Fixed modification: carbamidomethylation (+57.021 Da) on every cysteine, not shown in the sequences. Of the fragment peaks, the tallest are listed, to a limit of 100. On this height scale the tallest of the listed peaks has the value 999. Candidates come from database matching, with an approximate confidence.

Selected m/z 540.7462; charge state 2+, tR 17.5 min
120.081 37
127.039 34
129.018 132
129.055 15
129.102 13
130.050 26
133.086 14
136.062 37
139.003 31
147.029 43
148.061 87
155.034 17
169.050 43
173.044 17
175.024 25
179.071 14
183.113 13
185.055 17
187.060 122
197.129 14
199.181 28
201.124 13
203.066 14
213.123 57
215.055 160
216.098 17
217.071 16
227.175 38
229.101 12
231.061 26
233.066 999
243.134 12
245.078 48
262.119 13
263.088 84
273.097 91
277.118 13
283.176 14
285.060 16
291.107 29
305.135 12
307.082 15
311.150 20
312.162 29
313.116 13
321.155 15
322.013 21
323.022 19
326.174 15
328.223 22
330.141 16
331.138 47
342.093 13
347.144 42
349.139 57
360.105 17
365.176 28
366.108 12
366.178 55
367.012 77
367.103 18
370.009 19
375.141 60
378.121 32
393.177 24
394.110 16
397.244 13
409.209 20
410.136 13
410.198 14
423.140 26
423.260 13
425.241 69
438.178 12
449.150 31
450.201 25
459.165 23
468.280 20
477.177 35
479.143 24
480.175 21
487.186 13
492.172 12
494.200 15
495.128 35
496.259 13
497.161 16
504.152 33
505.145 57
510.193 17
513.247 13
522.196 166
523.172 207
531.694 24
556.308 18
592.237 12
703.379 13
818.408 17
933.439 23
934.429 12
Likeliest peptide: LLSQNFDDE (prob. 90%)
Modifications: none
Theoretical neutral mass: 1079.4771 Da
Protein's organism: Homo sapiens
Neutral mass: 1079.478 Da
Residues the ladder does not order: S3-N5
Ion assignments: imm(F) = 120.081, y1-H2O = 130.050, y1 = 148.061, a2 = 199.181, b2 = 227.175, y2-H2O = 245.078, y2 = 263.088, y3-H2O = 360.105, y3 = 378.121, b4-NH3 = 425.241, b5 = 556.308, b6 = 703.379, b7 = 818.408, b8 = 933.439, b8 M+1 = 934.429

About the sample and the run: Taxonomy: Homo sapiens. Experimental condition: strain: A375; material: melanoma cells; extract: MHC class I immunopeptides (mild acid elution); method: Orbitrap Astral, data dependent acquisition. Digestion protocol: none (no protease). MS/MS fragmentation: HCD.